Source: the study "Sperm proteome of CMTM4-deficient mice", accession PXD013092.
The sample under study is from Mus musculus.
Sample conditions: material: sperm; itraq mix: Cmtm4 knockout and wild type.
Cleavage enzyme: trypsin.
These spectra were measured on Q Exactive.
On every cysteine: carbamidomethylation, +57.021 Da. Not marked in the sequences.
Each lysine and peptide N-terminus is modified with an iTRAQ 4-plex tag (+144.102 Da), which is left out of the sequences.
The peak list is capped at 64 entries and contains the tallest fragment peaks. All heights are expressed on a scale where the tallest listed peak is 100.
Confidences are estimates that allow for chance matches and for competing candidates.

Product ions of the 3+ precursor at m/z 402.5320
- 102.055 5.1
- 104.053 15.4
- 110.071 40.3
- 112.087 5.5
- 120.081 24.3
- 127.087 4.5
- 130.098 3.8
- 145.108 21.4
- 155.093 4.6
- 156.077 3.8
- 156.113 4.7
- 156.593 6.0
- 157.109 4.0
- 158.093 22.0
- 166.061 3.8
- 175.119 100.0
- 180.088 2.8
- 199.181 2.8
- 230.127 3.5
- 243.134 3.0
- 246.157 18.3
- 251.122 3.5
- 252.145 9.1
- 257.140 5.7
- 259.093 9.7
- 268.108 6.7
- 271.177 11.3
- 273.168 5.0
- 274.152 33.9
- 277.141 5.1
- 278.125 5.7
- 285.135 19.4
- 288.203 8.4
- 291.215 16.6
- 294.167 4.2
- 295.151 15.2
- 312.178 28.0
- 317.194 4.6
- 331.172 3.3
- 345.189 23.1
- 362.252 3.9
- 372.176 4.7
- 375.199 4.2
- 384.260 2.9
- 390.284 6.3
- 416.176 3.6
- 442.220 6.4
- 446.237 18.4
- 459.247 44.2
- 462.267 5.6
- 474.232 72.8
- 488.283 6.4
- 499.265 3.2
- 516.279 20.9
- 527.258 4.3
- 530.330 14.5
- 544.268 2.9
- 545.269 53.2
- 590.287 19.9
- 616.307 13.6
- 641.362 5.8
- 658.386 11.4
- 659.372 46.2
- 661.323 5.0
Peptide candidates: {"EAEAAMFHR": "99%"}
Calculated monoisotopic mass: 1204.5781 Da; Precursor mass error: -3.2 ppm; Backbone bonds with an ion: 8 of 8; From protein: Isoform M1 of Pyruvate kinase PKM (Pkm, P52480-2); Protein positions: 384-392; Protein's organism: Mus musculus; Precursor neutral mass: 1204.574 Da; Order not shown by the fragments: none
What each peak is:
- 102.055 5.1 "imm E"
- 104.053 15.4 "imm M"
- 110.071 40.3 "imm H"
- 112.087 5.5 "imm R-17"
- 120.081 24.3 "imm F"
- 127.087 4.5 "?"
- 130.098 3.8 "?"
- 145.108 21.4 "tag ion"
- 155.093 4.6 "?"
- 156.077 3.8 "?"
- 156.113 4.7 "?"
- 156.593 6.0 "y2^2"
- 157.109 4.0 "y1-18"
- 158.093 22.0 "y1-17"
- 166.061 3.8 "?"
- 175.119 100.0 "y1"
- 180.088 2.8 "?"
- 199.181 2.8 "?"
- 230.127 3.5 "y3^2"
- 243.134 3.0 "?"
- 246.157 18.3 "a1"
- 251.122 3.5 "?"
- 252.145 9.1 "?"
- 257.140 5.7 "internal FH-28"
- 259.093 9.7 "?"
- 268.108 6.7 "?"
- 271.177 11.3 "?"
- 273.168 5.0 "?"
- 274.152 33.9 "b1"
- 277.141 5.1 "?"
- 278.125 5.7 "?"
- 285.135 19.4 "internal FH"
- 288.203 8.4 "?"
- 291.215 16.6 "?"
- 294.167 4.2 "y2-18"
- 295.151 15.2 "y2-17"
- 312.178 28.0 "y2"
- 317.194 4.6 "a2"
- 331.172 3.3 "?"
- 345.189 23.1 "b2"
- 362.252 3.9 "?"
- 372.176 4.7 "?"
- 375.199 4.2 "?"
- 384.260 2.9 "?"
- 390.284 6.3 "?"
- 416.176 3.6 "internal MFH"
- 442.220 6.4 "y3-17"
- 446.237 18.4 "a3"
- 459.247 44.2 "y3"
- 462.267 5.6 "?"
- 474.232 72.8 "b3"
- 488.283 6.4 "?"
- 499.265 3.2 "?"
- 516.279 20.9 "?"
- 527.258 4.3 "b4-18"
- 530.330 14.5 "?"
- 544.268 2.9 "?"
- 545.269 53.2 "b4"
- 590.287 19.9 "y4"
- 616.307 13.6 "b5"
- 641.362 5.8 "?"
- 658.386 11.4 "?"
- 659.372 46.2 "?"
- 661.323 5.0 "y5"